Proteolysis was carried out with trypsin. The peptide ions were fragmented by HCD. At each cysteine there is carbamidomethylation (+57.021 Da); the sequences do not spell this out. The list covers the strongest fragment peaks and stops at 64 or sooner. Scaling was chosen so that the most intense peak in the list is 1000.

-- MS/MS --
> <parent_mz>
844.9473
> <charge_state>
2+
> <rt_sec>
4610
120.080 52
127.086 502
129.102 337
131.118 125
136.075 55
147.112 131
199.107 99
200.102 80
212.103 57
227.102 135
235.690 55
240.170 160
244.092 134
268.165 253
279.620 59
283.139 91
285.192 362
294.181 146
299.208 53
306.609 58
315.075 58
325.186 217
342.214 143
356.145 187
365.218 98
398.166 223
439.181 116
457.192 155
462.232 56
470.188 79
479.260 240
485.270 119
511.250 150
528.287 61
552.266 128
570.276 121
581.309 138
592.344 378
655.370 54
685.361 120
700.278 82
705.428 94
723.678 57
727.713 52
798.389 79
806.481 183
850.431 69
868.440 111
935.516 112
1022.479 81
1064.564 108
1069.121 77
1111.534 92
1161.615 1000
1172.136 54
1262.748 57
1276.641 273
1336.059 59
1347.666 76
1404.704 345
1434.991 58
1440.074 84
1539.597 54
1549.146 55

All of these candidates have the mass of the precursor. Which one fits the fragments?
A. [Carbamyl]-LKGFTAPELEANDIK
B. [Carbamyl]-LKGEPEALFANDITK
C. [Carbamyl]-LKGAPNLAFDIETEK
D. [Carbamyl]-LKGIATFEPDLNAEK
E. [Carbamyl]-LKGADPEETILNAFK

E
Matches among the b and y ions: 5 for A, 5 for B, 6 for C, 5 for D and 16 for E.

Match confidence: almost certain
Peak identities: 120.080: imm F, 129.102: a1, 147.112: y1, 199.107: internal PE-CO, 227.102: internal PE, 244.092: internal GAD, 268.165: b2-NH3, 285.192: b2, 294.181: y2, 325.186: b3-NH3, 342.214: b3, 356.145: internal PEE, 365.218: y3, 457.192: internal PEET, 462.232: y4-NH3, 479.260: y4, 511.250: b5-NH3, 570.276: internal PEETI, 581.309: y10++, 592.344: y5, 705.428: y6, 806.481: y7, 935.516: y8, 1064.564: y9, 1161.615: y10, 1276.641: y11, 1347.666: y12, 1404.704: y13